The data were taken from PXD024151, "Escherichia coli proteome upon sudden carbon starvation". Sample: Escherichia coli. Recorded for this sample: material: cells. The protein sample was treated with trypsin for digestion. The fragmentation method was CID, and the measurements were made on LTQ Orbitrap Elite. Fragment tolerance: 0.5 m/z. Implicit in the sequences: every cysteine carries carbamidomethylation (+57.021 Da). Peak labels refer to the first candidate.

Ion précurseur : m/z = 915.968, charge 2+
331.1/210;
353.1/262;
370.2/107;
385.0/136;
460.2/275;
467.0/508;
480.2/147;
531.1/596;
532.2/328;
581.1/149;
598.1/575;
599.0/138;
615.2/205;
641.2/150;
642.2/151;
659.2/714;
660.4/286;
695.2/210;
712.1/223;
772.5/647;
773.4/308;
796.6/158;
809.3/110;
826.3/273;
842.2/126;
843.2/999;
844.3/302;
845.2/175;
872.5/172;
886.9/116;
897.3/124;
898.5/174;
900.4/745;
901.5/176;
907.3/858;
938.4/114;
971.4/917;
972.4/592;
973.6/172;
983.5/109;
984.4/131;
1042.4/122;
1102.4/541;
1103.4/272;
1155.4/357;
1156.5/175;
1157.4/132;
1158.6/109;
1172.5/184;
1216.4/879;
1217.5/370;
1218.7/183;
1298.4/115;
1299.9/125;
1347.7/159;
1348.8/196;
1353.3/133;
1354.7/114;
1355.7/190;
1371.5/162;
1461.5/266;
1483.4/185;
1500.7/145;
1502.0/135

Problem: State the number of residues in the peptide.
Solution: The peptide has 16 residues.

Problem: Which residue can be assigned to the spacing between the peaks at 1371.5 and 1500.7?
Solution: The match is glutamate (E): gap 129.2, residue mass 129.0.

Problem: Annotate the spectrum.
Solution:
y3 331.1
y4 460.2
y5 531.1
y6 659.2
y7 772.5
y8 900.4
y9 971.4
y10 1102.4
y11 1216.4
y13 1461.5
b3 370.2
b5 615.2
b10 1172.5
b12 1371.5
b13 1500.7
y6-H2O 641.2
y6-NH3 642.2
b3-NH3 353.1
b4-NH3 467.0
b5-NH3 598.1
b6-NH3 712.1
b7-H2O 842.2
b7-NH3 843.2
b9-NH3 1042.4
b5-NH3 M+1 599.0
y6 M+1 660.4
y7 M+1 773.4
b7-NH3 M+1 844.3
y8 M+1 901.5
y9 M+1 972.4
y10 M+1 1103.4
y11 M+1 1217.5

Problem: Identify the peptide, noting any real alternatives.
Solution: QLQNMNMAQLQAEIAK [99%]

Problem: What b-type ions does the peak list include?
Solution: b3, b5, b10, b12 and b13.